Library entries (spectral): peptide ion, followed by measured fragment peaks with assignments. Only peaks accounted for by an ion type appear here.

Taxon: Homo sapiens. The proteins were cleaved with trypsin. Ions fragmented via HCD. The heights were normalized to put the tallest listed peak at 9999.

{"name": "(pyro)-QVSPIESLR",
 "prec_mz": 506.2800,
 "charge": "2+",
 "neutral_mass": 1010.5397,
 "moz": [157.098,158.093,173.129,175.119,183.114,183.150,185.092,201.124,211.109,211.145,243.135,271.178,288.204,298.141,340.188,357.712,375.236,377.183,395.193,486.268,504.279,617.364,714.418,801.446],
 "rel_int": [849,2170,601,2207,918,4834,750,444,547,1266,389,422,807,734,565,2204,4372,691,602,1393,9999,4016,2641,399],
 "annotation": ["internal SP-28","y1-17","internal SL-28","y1","a2","internal PI-28","internal SP","internal SL","b2","internal PI","internal IE","y2-17","y2","b3","internal PIE","y6^2","y3","b4-18","b4","y4-18","y4","y5","y6","y7"]}
Estimated confidence: very strong

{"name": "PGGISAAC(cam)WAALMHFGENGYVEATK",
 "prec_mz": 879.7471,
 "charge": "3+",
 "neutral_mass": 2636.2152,
 "moz": [110.072,120.081,129.103,147.113,155.082,212.103,248.161,297.192,319.197,325.187,412.218,448.240,676.317,1042.471,1067.499,1077.991,1078.491,1157.024,1214.568,1270.588,1351.628,1482.667],
 "rel_int": [3796,1803,2172,1903,2795,7612,2238,9999,2227,4338,1766,2271,1850,2419,3448,1893,3338,4003,4006,1760,2653,1593],
 "annotation": ["immonium H","immonium F","y1-18","y1","b2","b3","y2","a4","y3","b4","b5","y4","y12^2","b11","y10","y19^2","y19^2 M+1","y21^2","y11","y24^2","y12","y13"]}
Estimated confidence: very strong